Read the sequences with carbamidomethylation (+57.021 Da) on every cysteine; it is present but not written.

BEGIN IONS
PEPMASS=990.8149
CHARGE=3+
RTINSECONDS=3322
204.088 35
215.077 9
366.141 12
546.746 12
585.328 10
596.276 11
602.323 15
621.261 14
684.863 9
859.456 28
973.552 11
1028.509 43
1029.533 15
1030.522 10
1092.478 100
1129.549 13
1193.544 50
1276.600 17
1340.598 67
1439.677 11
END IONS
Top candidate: EVKVEKPTADAEAYVFTPNM[Oxidation]ICAGGEK
Confidence in the match: strong
Theoretical neutral mass: 2969.4151 Da
Precursor error: +2.6 ppm
Bonds covered: 7 of 26
Protein's organism: Homo sapiens
Stretches of unproven order: E1-E5, K6-A13, P18-I21, C22-K27
Fragment ions: 1092.48: y10 | 1340.60: y12 | 1193.54: y11 | 1276.60: y12-CH4SO | 621.26: y6 | 546.75: y10(2+) | 1439.68: y13 | 585.33: b5 | 684.86: b13(2+)

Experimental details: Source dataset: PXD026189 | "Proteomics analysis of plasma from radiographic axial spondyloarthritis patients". Species: Homo sapiens. Sample conditions: material: depleted plasma; time: baseline; treatment: none (pre-treatment); clinical group: axial spondyloarthritis, non-responder. Protein digestion was performed with trypsin. Mass spectrometer: Q Exactive HF.